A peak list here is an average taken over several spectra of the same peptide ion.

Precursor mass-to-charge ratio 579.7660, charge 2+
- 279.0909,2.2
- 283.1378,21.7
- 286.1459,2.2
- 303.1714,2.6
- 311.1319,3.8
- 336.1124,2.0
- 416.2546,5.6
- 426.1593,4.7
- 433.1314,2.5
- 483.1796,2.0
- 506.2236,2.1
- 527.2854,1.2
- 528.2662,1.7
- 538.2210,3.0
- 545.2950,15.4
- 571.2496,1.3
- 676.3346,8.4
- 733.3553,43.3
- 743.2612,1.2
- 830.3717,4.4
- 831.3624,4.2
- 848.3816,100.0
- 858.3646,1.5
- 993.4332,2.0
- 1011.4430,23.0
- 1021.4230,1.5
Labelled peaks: 279.0909 (int. YD) | 283.1378 (a(2)) | 286.1459 (y(2)-NH3) | 303.1714 (y(2)) | 311.1319 (b(2)) | 336.1124 (int. YDG) | 416.2546 (y(3)) | 426.1593 (b(3)) | 433.1314 (int. DGME) | 483.1796 (b(4)) | 506.2236 (y(8)^2) | 527.2854 (y(4)-H2O) | 528.2662 (y(4)-NH3) | 545.2950 (y(4)) | 571.2496 (precursor-NH3^2) | 676.3346 (y(5)) | 733.3553 (y(6)) | 743.2612 (b(6)) | 830.3717 (y(7)-H2O) | 831.3624 (y(7)-H2O+i) | 848.3816 (y(7)) | 993.4332 (y(8)-H2O) | 1011.4430 (y(8))
Peptide candidates: {"FYDGMEIQR": "near certain"}
Cleavages seen: 7 of 8
Stretches of unproven order: Q8-R9

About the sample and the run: In terms of species, the sample is from Zea mays. Fragmented using CID.